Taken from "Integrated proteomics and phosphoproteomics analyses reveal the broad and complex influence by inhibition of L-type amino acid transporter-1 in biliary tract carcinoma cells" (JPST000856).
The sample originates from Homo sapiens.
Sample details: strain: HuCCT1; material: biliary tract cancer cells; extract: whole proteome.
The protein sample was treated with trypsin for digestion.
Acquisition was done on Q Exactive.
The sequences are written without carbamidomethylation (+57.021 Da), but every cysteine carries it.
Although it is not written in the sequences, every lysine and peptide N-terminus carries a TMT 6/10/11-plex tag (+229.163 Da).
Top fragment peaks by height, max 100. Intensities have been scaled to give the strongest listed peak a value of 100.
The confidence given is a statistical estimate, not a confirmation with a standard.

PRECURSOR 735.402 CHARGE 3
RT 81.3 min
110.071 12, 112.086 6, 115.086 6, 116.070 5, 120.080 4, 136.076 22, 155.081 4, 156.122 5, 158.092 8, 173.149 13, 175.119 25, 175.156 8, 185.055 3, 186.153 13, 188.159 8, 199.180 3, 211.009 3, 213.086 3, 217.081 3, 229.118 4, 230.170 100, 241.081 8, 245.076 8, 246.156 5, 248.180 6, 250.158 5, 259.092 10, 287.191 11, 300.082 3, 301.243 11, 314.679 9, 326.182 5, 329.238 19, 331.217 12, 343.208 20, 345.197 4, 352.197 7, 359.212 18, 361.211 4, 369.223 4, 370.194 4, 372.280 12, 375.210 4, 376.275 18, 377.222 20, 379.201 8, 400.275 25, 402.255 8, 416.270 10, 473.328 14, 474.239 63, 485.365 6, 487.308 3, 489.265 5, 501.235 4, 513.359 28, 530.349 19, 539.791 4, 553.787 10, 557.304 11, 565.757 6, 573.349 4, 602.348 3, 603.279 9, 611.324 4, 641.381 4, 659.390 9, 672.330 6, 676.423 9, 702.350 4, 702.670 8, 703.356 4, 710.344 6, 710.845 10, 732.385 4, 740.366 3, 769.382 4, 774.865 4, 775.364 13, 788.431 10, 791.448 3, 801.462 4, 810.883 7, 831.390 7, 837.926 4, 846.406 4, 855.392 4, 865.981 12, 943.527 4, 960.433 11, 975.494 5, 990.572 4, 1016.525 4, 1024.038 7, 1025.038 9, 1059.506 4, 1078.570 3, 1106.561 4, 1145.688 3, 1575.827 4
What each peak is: 230.17: intact tag; 331.22: a1; 359.21: b1; 376.28: y1; 473.33: y2; 474.24: b2; 530.35: y3; 573.35: y6^2; 603.28: b3; 641.38: y4-H2O; 659.39: y4; 702.35: b4; 788.43: y5; 801.46: y10^2; 831.39: b5; 837.93: b10^2; 865.98: y11^2; 960.43: b6; 1059.51: b7; 1145.69: y6
Candidate peptides:
  EN(deam)EVEEVKEEGPK (confidence 0.99)
Molecular formula: C87[13C]12H161N18[15N]3O34; Theoretical neutral mass: 2203.1828 Da; Intensity explained: 35%; Backbone bonds with an ion: 12 of 12; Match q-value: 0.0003; Source protein: SERPINE1 mRNA-binding protein 1 (SERBP1, Q8NC51); Location: 274-286; Organism: Homo sapiens; Stretches of unproven order: none